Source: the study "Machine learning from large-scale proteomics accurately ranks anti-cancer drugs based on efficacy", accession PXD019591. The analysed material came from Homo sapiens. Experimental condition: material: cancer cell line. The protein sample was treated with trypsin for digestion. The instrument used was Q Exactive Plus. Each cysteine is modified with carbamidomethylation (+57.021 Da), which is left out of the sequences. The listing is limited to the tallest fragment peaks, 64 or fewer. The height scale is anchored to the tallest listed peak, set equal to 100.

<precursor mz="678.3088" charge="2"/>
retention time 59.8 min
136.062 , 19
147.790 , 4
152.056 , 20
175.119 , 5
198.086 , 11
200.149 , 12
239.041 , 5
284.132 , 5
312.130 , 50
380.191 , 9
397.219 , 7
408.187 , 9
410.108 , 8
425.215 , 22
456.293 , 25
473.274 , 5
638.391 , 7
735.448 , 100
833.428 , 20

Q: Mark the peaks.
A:
ion	m/z
y1+	175.119
y4+	456.293
y7+	833.428
b2+	239.041
b4+	410.108
y6-H3PO4+	638.391
y7-H3PO4+	735.448
b3-H3PO4+	198.086
b4-H3PO4+	312.130
b5-H3PO4+	425.215

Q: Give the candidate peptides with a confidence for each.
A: S[Phospho]AGNIPLS[Phospho]PLAR
Assignment confidence: 99%

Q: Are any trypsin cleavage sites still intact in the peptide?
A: None.

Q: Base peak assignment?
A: That's y7-H3PO4+ at m/z 735.448, in other words the last 7 residues (PLSPLAR), charge 1+ after loss of phosphoric acid.